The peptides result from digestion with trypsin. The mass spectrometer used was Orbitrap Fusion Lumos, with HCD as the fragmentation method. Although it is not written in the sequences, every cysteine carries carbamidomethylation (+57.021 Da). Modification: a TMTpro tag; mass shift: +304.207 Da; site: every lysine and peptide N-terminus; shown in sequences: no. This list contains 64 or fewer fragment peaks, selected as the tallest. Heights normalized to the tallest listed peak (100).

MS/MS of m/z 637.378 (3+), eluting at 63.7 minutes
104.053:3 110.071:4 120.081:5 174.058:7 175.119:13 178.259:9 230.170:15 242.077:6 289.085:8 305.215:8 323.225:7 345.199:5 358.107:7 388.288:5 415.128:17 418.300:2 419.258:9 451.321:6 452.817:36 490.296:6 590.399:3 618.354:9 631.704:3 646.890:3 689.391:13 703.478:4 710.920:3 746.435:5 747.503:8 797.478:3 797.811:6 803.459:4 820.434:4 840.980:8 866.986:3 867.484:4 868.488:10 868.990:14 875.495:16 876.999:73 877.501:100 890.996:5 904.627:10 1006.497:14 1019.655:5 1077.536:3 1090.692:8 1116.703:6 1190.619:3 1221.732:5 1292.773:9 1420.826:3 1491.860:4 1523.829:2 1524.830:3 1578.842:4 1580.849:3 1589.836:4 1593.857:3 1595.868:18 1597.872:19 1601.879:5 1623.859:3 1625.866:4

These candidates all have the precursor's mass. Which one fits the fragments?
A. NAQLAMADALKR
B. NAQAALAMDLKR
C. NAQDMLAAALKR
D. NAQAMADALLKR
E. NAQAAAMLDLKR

D, that is, NAQAMADALLKR. b and y ions with a match: 12 for A, 14 for B, 12 for C, 20 for D and 14 for E.

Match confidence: 0.99
Peaks accounted for: y5++ = 452.817, b7 = 1006.497, b4 = 689.391, y1 = 175.119, y5 = 904.627, b3 = 618.354, b1 = 419.258, y9 = 1292.773, tag ion = 305.215, y7 = 1090.692, b2 = 490.296, y6 = 1019.655, y11++ = 746.435, y8 = 1221.732, b5 = 820.434, y3-NH3 = 703.478, y11 = 1491.860, b8 = 1077.536, y2-NH3 = 590.399, y10 = 1420.826, immonium M = 104.053, b9 = 1190.619, y10++ = 710.920, parent-NH3+++ = 631.704, y9++ = 646.890